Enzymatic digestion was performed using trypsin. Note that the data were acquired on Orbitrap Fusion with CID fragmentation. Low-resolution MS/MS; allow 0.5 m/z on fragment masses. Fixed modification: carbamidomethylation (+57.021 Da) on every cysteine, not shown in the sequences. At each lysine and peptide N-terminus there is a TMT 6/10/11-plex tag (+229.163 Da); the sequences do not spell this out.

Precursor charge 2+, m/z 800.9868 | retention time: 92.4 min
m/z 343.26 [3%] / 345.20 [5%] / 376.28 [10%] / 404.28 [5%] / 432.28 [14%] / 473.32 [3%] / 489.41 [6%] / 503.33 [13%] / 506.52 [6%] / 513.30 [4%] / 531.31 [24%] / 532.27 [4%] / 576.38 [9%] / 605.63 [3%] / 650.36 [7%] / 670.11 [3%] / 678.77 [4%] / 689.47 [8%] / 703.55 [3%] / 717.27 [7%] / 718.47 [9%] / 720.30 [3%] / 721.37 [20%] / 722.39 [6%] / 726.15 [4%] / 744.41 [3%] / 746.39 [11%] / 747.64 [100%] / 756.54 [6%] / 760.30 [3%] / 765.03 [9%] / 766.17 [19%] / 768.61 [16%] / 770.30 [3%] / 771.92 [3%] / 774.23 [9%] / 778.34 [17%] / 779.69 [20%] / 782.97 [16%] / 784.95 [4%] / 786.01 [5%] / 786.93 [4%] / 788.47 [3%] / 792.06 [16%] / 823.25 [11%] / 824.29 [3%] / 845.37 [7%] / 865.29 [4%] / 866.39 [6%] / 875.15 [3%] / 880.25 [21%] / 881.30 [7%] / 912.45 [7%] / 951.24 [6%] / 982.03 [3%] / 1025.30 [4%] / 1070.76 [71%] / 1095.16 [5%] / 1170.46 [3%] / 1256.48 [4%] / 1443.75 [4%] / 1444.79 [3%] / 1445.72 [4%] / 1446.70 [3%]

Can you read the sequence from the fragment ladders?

Precursor (2+) at m/z 800.9868: neutral mass 1599.959 Da.

The y ions, taken from the C-terminus, build up from water plus a proton (19.018):
y1 376.28: +357.26 = K(+229.16)
y2 489.41: +113.13 = L/I
y3 576.38: +86.97 = S
y4 689.47: +113.09 = L/I
y5 788.47: +99.00 = V
y ion 1070.76: +282.29 = a gap that this step does not resolve
What remains between the final y ion and the whole peptide (MH+)? 530.21 = possibly D + W, after taking off the terminal +229.16

The b series goes from the N-terminus, and its starting value is a proton (1.007):
b1 345.20: +344.19 = D with the terminal +229.16
b2 432.28: +87.08 = S
b3 531.31: +99.03 = V
b5 756.54: +225.23 = possibly P + Q
b ion 912.45: +155.91 = possibly R, or G + V

Across the two ladders, b 756.54 to the complement of y 788.47: 56.96 = G

Together the steps give DSV<gap 225.23>GVLSLK, with each open stretch written as its mass. I and L are not distinguished.

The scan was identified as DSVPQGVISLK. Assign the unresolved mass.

- PQ: calculated 225.111, observed 225.23
Peptide mass: 1599.960 Da (calculated).

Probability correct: 99%
Ion assignments: 376.28 y(1), 489.41 y(2), 576.38 y(3), 689.47 y(4), 788.47 y(5), 1070.76 y(8), 345.20 b(1), 432.28 b(2), 531.31 b(3), 756.54 b(5), 912.45 b(7), 513.30 b(3)-H2O, 404.28 a(2), 503.33 a(3), 792.06 precursor-H2O 2+, 532.27 b(3) isotope